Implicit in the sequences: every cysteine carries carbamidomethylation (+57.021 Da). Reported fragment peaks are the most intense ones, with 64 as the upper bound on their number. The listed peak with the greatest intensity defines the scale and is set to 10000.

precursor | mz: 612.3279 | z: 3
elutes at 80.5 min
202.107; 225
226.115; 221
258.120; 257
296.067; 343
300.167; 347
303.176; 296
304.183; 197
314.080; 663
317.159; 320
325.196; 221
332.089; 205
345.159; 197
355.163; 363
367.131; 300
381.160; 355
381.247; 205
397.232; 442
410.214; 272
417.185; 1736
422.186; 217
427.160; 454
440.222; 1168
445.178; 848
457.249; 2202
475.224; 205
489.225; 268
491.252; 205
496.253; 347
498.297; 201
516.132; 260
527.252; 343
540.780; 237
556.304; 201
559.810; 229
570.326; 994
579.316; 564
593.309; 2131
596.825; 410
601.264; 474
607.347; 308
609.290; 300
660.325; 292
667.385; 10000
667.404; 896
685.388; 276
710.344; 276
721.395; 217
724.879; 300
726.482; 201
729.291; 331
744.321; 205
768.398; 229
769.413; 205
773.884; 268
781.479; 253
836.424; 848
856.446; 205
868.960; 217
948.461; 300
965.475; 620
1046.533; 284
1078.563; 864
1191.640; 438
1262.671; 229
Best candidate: VSISWALLEDKPMFAK
Probability: 99%
PTMs: none; Elemental formula: C86H135N19O23S; Matched intensity: 18%; Bonds covered: 10 of 15; Precursor neutral mass: 1833.962 Da; Stretches of unproven order: V1-I3, M13-K16
Annotation: 410.214 [y7-NH3²⁺] | 496.253 [y4] | 593.309 [y5] | 721.395 [y6] | 724.879 [y12²⁺] | 768.398 [y13²⁺] | 836.424 [y7] | 948.461 [y8-NH3] | 965.475 [y8] | 1078.563 [y9] | 1191.640 [y10] | 1262.671 [y11]

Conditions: Protein cleavage by trypsin. Instrument | timsTOF Pro.